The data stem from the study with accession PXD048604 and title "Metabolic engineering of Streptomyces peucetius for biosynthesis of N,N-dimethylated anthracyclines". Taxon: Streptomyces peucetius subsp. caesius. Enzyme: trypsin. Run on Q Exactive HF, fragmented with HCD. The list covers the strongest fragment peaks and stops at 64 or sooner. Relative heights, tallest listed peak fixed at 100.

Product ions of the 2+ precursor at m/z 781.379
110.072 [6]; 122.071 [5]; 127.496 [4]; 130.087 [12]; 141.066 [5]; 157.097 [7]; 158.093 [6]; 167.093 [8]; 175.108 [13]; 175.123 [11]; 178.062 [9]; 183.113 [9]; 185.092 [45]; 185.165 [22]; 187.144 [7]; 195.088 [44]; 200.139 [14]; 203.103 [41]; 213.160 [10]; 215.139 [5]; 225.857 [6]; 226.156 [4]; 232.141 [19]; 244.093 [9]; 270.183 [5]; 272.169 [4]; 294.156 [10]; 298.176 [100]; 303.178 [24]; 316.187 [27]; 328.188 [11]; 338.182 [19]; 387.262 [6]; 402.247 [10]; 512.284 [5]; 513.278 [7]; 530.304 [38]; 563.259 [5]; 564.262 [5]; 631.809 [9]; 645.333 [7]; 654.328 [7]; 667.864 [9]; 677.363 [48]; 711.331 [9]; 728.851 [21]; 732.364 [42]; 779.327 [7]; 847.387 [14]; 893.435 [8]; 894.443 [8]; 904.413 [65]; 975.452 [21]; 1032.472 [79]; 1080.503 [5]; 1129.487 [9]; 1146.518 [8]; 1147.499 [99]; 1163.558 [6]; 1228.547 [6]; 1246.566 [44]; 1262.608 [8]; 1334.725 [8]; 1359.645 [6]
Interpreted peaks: y1-NH3 (158.093), a2 (175.108), b2-H2O (185.092), internal IV-CO (185.165), internal TI-CO (187.144), b2 (203.103), internal IV (213.160), internal TI (215.139), y2 (232.141), internal DQ (244.093), b3-H2O (298.176), y3 (303.178), b3 (316.187), internal IVD (328.188), y4 (402.247), y5-NH3 (513.278), y5 (530.304), y6 (645.333), y7 (732.364), y8 (847.387), y9 (904.413), y10 (975.452), y11 (1032.472), y12-H2O (1129.487), y12 (1147.499), y13-H2O (1228.547), y13 (1246.566), y14 (1359.645)
Proposed peptide: TTIVDGAGDSDQVAGR (prob. 99%)
Modified residues: none | Molecular formula: C62H104N20O27 | Matched intensity: 68% | Cleavages seen: 13 of 15 | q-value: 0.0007 | Observed mass: 1560.743 Da | Order taken from the database: G15-R16